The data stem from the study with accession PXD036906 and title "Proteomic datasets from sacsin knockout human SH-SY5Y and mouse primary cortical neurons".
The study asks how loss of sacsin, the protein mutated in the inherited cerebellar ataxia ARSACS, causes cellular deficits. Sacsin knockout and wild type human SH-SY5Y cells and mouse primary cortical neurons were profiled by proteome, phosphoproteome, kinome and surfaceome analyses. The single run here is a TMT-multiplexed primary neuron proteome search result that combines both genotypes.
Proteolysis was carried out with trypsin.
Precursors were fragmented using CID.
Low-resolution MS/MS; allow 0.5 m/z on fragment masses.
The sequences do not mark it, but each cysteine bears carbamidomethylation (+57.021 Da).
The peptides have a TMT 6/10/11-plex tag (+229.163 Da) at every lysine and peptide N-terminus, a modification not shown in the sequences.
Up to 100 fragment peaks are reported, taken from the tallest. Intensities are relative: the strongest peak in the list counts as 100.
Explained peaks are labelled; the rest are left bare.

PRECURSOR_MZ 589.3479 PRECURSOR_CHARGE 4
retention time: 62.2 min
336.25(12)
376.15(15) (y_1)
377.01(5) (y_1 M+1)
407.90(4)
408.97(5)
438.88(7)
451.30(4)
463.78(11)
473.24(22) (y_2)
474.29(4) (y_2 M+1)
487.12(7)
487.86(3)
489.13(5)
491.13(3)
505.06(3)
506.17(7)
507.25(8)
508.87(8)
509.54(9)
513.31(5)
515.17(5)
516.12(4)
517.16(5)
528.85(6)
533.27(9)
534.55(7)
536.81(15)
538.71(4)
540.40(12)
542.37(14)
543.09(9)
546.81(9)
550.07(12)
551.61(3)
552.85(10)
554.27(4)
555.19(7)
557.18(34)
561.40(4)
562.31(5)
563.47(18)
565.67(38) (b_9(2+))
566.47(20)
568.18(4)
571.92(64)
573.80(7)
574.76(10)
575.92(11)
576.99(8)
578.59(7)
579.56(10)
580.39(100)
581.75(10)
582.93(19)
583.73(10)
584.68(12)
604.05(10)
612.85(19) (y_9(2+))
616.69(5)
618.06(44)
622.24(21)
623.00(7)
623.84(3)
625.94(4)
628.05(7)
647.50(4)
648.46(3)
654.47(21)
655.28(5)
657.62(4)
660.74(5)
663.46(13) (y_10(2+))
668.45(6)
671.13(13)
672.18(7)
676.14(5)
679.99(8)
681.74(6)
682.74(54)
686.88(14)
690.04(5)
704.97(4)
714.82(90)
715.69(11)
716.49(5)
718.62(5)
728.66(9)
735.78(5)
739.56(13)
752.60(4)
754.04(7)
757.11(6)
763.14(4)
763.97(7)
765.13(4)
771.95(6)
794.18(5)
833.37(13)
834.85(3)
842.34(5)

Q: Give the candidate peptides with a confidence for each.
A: TLVTLGSQTPVQTQPTPK
Confidence: 99%

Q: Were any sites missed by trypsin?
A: No missed cleavages.

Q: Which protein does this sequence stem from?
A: Zinc finger protein 346 (Znf346, Q9R0B7), residues 270 to 287; it is shared, with other genes numbering 1.

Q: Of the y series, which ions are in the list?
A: y1, y2, y9 and y10.

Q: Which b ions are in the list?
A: b9.